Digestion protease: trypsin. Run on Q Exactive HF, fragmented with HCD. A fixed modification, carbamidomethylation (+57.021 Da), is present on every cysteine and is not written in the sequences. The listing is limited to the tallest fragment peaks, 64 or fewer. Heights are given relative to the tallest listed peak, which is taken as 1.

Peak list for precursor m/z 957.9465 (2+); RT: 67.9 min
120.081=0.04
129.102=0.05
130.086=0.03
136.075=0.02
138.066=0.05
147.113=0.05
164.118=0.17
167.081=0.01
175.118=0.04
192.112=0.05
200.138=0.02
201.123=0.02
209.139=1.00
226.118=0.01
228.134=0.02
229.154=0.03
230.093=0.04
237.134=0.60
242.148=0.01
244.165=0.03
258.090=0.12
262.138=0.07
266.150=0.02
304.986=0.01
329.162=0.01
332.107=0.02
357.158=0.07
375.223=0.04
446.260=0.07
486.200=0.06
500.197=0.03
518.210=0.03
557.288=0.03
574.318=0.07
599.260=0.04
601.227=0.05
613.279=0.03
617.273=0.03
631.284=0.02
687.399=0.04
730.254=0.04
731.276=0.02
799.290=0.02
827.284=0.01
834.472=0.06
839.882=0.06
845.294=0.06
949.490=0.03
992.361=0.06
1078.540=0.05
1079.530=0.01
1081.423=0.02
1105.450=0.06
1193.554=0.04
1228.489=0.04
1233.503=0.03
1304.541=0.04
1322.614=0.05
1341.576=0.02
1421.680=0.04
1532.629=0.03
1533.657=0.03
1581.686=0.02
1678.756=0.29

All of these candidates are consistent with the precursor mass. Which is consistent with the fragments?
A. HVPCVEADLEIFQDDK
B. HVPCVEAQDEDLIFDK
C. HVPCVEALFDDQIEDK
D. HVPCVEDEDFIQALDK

HVPCVEDEDFIQALDK, candidate D. Series b and y, matched ions: 9 for A, 9 for B, 9 for C and 17 for D.

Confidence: 0.99
Peak labels:
147.113  y1
262.138  y2
375.223  y3
446.260  y4
574.318  y5
687.399  y6
834.472  y7
949.490  y8
1078.540  y9
1322.614  y11
1421.680  y12
1678.756  y14
839.882  y14++
237.134  b2
1081.423  b9
1228.489  b10
1341.576  b11
129.102  y1-H2O
130.086  y1-NH3
557.288  y5-NH3
209.139  a2
242.148  int. IQ
258.090  int. PC
357.158  int. VPC
486.200  int. PCVE
601.227  int. PCVED
120.081  imm F